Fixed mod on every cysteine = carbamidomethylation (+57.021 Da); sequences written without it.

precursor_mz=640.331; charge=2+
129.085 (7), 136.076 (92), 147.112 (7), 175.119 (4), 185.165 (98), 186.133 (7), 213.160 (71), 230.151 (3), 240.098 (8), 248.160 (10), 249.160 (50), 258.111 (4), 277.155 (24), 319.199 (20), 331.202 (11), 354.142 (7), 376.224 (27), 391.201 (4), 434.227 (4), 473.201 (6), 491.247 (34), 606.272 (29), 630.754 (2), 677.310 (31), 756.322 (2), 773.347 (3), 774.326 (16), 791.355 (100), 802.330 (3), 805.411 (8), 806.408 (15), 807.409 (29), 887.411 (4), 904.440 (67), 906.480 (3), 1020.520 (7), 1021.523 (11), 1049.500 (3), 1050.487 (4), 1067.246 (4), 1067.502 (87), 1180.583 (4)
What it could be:
  VLYLNADGDATK, 99%
Modified residues: none
Elemental formula: C56H90N14O20
Monoisotopic mass: 1278.6456 Da
Intensity explained: 85%
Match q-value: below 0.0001
Source protein: Hypothetical sugar ABC transporter periplasmic sugar-binding protein (BruAb2_0915, Q576Y3)
Residues: 63-74
Taxon: Brucella abortus
Precursor neutral mass: 1278.647 Da
Interpreted peaks: Imm-Y (136.076) | y1 (147.112) | a2 (185.165) | b2 (213.160) | y2-H2O (230.151) | y2 (248.160) | internal LY-CO (249.160) | internal LY (277.155) | y3 (319.199) | b3 (376.224) | internal YLN (391.201) | y4 (434.227) | y5 (491.247) | y6 (606.272) | y7 (677.310) | y8-H2O (773.347) | y8-NH3 (774.326) | y8 (791.355) | y9-NH3 (887.411) | y9 (904.440) | y10-H2O (1049.500) | y10-NH3 (1050.487) | y10 (1067.502) | y11 (1180.583)

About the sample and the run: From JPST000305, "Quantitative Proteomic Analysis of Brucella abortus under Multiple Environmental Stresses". Source organism: Brucella abortus. Sample details: strain: 104-M; material: cells. Proteolysis: trypsin. Mass spectrometer: Q Exactive.